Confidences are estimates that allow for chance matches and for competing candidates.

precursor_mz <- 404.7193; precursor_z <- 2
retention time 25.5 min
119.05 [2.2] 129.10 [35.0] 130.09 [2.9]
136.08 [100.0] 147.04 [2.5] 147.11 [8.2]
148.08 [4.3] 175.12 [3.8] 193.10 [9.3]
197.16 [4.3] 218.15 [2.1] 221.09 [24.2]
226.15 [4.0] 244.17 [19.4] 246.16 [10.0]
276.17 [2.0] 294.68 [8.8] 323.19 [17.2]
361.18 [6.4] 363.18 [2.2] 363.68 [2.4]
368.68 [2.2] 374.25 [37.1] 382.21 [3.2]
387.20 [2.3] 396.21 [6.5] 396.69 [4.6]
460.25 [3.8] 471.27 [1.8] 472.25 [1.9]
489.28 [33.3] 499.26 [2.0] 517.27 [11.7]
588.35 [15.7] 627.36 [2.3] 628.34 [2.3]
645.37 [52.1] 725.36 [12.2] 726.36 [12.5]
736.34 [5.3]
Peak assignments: y1 +K (147.11); y3 +AR (374.25); y4 +D (489.28); y5 +V (588.35); y5++ (294.68); y6 +G (645.37); y6++ (323.19); b2 +YG (221.09); y1-H2O (129.10); y1-NH3 (130.09); y4-H2O (471.27); y4-NH3 (472.25); y6-H2O (627.36); y6-NH3 (628.34); a2 (193.10); prec-NH3++ (396.21); Y immonium (136.08)
Candidates:
* YGVDARK | almost certain, 99%
Error: +0.2 ppm; Explained intensity: 74%; Bonds covered: 5 of 6; Residues the ladder does not order: A5-R6

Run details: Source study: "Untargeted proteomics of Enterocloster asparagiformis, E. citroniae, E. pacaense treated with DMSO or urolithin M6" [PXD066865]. Experimental condition: material: cell lysate; treatment: vehicle (DMSO); time: 4 h. Digestion of the proteins employed trypsin. The data come from Orbitrap Fusion.